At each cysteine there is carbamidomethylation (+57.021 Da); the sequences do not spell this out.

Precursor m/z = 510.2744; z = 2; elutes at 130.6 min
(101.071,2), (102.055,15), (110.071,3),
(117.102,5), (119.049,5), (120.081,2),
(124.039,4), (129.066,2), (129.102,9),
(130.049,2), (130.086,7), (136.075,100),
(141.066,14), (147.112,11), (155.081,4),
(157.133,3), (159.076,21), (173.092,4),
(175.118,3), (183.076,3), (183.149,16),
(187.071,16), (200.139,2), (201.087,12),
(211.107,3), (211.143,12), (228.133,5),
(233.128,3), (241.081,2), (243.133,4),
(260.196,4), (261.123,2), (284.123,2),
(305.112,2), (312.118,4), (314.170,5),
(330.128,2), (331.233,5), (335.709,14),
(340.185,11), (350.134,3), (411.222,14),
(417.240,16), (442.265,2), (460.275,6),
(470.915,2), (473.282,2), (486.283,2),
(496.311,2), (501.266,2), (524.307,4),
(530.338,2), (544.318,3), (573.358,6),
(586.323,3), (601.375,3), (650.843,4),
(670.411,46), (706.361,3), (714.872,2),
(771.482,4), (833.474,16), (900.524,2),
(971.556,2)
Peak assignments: 147.112 [y1 +K], 260.196 [y2 +L], 331.233 [y3 +A], 460.275 [y4 +E], 573.358 [y5 +L], 670.411 [y6 +P], 335.709 [y6++], 833.474 [y7 +Y], 417.240 [y7++], 187.071 [b2 +GE], 350.134 [b3 +Y], 129.102 [y1-H2O], 130.086 [y1-NH3], 442.265 [y4-H2O], 159.076 [a2], 501.266 [precursor-H2O++], 173.092 [int(EA-CO)], 183.076 [int(EA-H2O)], 183.149 [int(PL-CO)], 201.087 [int(EA)], 211.143 [int(PL)], 233.128 [int(YP-CO)], 243.133 [int(LE)], 261.123 [int(YP)], 314.170 [int(LEA)], 340.185 [int(PLE)], 411.222 [int(PLEA)], 524.307 [int(PLEAL)], 102.055 [Imm-E], 136.075 [Imm-Y]
First choice: GEYPLEALK, confident
Chemical formula: C47H74N10O15; Monoisotopic mass: 1018.5335 Da; Mass error: +0.7 ppm; Bonds covered: 7 of 8; Organism: Brugia malayi

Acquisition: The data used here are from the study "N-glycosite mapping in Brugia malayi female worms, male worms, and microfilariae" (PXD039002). Sample organism: Brugia malayi. Experimental condition: material: whole worms; time: adult male; treatment: PNGase F deglycosylation in 18O water; extract: total tryptic peptides (no enrichment). Digestion was done with trypsin. The spectra were recorded on Q Exactive.